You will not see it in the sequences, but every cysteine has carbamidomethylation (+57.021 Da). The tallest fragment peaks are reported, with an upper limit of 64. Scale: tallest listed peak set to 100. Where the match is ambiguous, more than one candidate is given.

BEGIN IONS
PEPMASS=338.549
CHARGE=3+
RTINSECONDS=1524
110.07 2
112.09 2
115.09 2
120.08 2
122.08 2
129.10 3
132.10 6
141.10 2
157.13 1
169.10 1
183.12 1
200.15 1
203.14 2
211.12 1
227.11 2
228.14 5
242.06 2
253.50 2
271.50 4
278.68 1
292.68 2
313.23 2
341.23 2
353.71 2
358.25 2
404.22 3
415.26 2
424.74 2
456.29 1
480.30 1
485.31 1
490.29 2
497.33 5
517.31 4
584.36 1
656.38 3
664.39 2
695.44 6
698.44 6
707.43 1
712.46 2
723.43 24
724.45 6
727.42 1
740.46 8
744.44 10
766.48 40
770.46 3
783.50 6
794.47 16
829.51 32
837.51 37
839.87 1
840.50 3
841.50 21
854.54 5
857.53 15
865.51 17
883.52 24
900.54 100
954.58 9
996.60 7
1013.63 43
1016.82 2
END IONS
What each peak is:
132.10 → y1
203.14 → y2
517.31 → y5
857.53 → y8
228.14 → b2
341.23 → b3
497.33 → b4
584.36 → b5
292.68 → b5(2+)
740.46 → b6
656.38 → y6-NH3
840.50 → y8-NH3
211.12 → b2-NH3
480.30 → b4-NH3
723.43 → b6-NH3
794.47 → b7-NH3
865.51 → b8-NH3
200.15 → a2
313.23 → a3
712.46 → a6
1013.63 → precursor
112.09 → R-NH3 immonium
Potential peptides:
  RALRSRAAL - 0.99
Calculated monoisotopic mass: 1012.6254 Da
Explained intensity: 31%
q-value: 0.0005
Protein match: Prolyl 3-hydroxylase 1 (P3H1, Q32P28)
Residues the ladder does not order: none

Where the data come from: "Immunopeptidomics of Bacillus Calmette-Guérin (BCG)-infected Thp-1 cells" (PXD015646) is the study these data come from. The study looks for mycobacterial peptides presented by HLA molecules on THP-1 macrophages infected with BCG, to find new tuberculosis vaccine antigens. HLA class I (W6/32) peptides were eluted from infected cells under several conditions (live or heat-killed BCG, with or without IFN-gamma plus anti-IL10, harvested at 1 or 7 days). Each sample was split into two HPLC fraction pools. Experimental condition: organism: Homo sapiens infected with Mycobacterium bovis BCG; strain: THP-1; material: macrophage-like cells (PMA-differentiated); treatment: infection with BCG-GFP; extract: HLA class I-bound peptides (W6/32 immunoprecipitation); fraction: pooled odd HPLC fractions. The peptides were not produced by a protease digestion step. The data come from Orbitrap Fusion Lumos.